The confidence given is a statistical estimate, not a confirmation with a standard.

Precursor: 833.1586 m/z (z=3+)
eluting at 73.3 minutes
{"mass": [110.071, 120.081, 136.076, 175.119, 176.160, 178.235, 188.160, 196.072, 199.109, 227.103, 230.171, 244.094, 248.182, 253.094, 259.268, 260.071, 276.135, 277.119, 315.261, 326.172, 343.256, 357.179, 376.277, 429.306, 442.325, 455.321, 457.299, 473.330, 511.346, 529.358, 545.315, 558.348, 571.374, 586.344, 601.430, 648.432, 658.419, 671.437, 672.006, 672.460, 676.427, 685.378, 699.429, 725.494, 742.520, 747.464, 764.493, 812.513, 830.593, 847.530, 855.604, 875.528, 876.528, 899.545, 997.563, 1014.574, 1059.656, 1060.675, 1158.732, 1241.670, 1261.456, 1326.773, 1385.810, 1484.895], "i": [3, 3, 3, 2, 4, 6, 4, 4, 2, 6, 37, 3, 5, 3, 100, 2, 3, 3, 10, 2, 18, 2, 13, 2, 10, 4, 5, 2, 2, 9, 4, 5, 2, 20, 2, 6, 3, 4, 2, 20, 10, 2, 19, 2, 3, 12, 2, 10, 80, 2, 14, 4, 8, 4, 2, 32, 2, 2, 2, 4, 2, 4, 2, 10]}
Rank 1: (+229.16)-LNELLSDPEVVNDPK(+229.16)K(+229.16)
How sure: 0.90
PTMs: a TMT 6/10/11-plex tag on the N-terminus, a TMT 6/10/11-plex tag on K15 and a TMT 6/10/11-plex tag on K16; Precursor error: +5.3 ppm; Intensity explained: 47%; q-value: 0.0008; Protein's organism: Bacillus subtilis; Measured neutral mass: 2496.454 Da; Order not fixed by the main ion series: P8-V10, N12-D13, P14-K15
Fragment annotation:
- tag ion, 230.171
- a(1), 315.261
- internal PEV, 326.172
- b(1), 343.256
- internal NEL, 357.179
- y(1), 376.277
- a(2), 429.306
- b(2), 457.299
- a(3), 558.348
- b(3), 586.344
- a(4), 671.437
- b(4), 699.429
- b(5), 812.513
- y(3), 830.593
- b(6), 899.545
- b(7), 1014.574
- y(5), 1059.656
- y(6), 1158.732

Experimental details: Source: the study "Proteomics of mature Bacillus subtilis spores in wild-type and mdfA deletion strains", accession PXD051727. Organism: Bacillus subtilis PY79. Conditions of this sample: strain: PY79; material: mature spores; extract: high pH reversed-phase peptide fraction; fraction: 4. Digestion was done with trypsin. Data were collected on Orbitrap Fusion.